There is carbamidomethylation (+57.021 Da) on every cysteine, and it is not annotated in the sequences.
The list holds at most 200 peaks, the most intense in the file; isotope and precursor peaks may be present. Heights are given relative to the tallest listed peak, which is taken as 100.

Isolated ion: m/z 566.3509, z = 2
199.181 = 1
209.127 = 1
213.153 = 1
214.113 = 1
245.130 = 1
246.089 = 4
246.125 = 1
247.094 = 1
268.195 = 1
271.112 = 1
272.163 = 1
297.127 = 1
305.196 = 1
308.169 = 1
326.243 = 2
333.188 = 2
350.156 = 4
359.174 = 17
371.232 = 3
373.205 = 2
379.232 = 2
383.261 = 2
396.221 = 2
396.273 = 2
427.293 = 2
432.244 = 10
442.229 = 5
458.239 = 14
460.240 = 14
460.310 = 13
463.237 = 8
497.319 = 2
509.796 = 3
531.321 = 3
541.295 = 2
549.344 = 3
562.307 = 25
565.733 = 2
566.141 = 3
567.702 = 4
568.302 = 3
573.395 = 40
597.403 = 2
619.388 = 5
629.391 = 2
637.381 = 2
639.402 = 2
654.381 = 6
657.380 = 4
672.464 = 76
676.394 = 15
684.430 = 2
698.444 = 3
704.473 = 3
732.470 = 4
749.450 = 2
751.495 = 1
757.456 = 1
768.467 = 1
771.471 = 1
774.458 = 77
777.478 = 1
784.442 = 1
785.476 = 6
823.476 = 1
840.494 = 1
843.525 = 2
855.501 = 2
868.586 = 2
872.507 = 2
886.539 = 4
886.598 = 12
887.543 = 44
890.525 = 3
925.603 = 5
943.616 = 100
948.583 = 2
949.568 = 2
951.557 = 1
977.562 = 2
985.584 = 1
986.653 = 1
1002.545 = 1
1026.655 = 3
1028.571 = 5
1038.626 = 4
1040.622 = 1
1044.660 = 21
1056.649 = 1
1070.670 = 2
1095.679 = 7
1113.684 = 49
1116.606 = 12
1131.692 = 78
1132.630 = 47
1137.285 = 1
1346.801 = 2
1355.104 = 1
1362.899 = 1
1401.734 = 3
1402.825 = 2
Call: STGK(+86.04)VLLSLK - 0.90
Formula: C51H94N12O16 | Precursor mass error: -3.4 ppm | Intensity explained: 47% | Bond coverage: 9 of 9 | Precursor neutral mass: 1130.687 Da
Assigned peaks: 460.310 (y4); 573.395 (y5 +L); 672.464 (y6 +V); 886.598 (y7 +K(+86.04)); 943.616 (y8 +G); 1044.660 (y9 +T); 460.240 (b4); 785.476 (b7 +VLL); 872.507 (b8 +S); 985.584 (b9 +L); 868.586 (y7-H2O); 925.603 (y8-H2O); 1026.655 (y9-H2O); 442.229 (b4-H2O); 541.295 (b5-H2O); 654.381 (b6-H2O); 432.244 (a4); 1131.692 (precursor); 326.243 (int VLL); 373.205 (int TGK(+86.04)); 427.293 (int K(+86.04)VL)

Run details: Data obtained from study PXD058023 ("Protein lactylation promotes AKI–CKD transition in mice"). The material is from Mus musculus. The study asks whether protein lactylation drives the transition from acute kidney injury to chronic kidney disease in mice. Severe and moderate ischemic AKI models (35 or 25 min bilateral renal ischemia) were compared, and the lactylome of kidney tissue was profiled over time after injury. Conditions of this sample: material: kidney. The digest was prepared with trypsin. The instrument in this experiment was timsTOF Pro. The software merged each recognised isotope cluster into one peak at charge 1.